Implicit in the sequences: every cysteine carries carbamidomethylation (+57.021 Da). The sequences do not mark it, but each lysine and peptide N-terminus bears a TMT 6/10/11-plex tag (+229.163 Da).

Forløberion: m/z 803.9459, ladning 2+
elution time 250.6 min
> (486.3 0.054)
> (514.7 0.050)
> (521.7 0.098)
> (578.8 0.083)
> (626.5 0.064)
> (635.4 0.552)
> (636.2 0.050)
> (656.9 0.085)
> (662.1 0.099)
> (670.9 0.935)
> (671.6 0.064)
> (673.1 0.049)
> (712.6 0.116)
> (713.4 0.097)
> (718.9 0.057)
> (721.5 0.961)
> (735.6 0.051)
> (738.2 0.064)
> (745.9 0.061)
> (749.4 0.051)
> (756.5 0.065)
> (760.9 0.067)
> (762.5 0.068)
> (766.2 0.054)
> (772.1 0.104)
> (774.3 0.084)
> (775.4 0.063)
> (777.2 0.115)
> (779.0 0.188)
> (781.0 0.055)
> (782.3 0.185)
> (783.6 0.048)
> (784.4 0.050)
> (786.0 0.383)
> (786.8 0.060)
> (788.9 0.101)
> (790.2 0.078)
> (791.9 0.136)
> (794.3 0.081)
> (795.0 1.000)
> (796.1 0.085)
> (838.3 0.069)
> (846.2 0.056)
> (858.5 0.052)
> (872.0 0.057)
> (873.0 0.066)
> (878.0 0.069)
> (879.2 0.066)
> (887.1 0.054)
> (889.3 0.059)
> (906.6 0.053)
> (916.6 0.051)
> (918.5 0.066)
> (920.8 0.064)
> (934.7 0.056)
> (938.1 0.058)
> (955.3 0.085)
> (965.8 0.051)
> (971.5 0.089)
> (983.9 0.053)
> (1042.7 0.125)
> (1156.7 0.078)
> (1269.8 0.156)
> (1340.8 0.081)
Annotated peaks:
749.4: y7
858.5: b6
971.5: b7
1042.7: b8
1156.7: b9
1269.8: b10
1340.8: b11
795.0: precursor-18^2
Interpretation: LGTVEELANLATF
Assignment confidence: probable, 95%
Elemental formula: C70[13C]4H120N15[15N]O23 | Calculated monoisotopic mass: 1605.8817 Da | Backbone bonds with an ion: 6 of 12 | Organism: Rattus norvegicus | Order not fixed by the main ion series: L1-E6, T12-F13

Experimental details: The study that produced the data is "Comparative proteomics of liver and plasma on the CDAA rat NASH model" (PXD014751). The sample analysed here came from Rattus norvegicus. Experimental condition: strain: Han Wistar (RjHan:WI); time: 12 weeks on diet; diet: CDAA and CSAA animals mixed in one TMT plex. Digestion enzyme: trypsin. Tandem mass spectra were obtained on Orbitrap Fusion Lumos by means of CID fragmentation. Fragments were measured at unit resolution, so match them within 0.5 m/z.